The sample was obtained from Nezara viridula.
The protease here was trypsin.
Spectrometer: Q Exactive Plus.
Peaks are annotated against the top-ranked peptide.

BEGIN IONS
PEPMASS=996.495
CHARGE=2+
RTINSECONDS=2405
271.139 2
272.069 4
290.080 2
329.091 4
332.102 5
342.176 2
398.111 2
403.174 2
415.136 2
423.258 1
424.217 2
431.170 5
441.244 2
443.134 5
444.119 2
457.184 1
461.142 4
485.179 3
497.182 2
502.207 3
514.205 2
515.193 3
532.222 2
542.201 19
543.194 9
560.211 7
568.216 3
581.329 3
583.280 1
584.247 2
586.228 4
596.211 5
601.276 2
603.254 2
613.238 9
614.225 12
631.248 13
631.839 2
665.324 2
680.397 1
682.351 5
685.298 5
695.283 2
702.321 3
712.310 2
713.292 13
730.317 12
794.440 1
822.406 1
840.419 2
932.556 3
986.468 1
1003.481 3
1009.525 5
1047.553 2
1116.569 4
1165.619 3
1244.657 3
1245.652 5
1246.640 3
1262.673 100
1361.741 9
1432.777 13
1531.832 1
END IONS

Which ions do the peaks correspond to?
1262.673: y(12), 542.201: b(5)-H2O, 713.292: b(7)-NH3, 631.248: b(6), 1432.777: y(14), 730.317: b(7), 614.225: b(6)-NH3, 1361.741: y(13), 613.238: b(6)-H2O, 560.211: b(5), 443.134: b(4)-H2O, 1009.525: y(9), 1245.652: y(12)-NH3, 332.102: int(C[Carbamidomethyl]GN), 431.170: int(C[Carbamidomethyl]GNV), 272.069: b(2)-H2O, 461.142: b(4), 329.091: b(3)-H2O, 581.329: y(5), 702.321: a(7), 1165.619: y(11), 1244.657: y(12)-H2O, 631.839: y(12)^2, 444.119: b(4)-NH3, 712.310: b(7)-H2O, 603.254: a(6), 290.080: b(2), 342.176: int(GNVA), 271.139: int(GNV), 680.397: y(6), 794.440: y(7), 1531.832: y(15), 583.280: int(PGVNTN), 423.258: y(3)

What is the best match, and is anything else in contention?
* EC[Carbamidomethyl]GNVAVPGVNTNVSAYLK: almost certain

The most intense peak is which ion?
The ion y(12) gives the peak at m/z 1262.673; it corresponds to the last 12 residues (PGVNTNVSAYLK), charge 1+.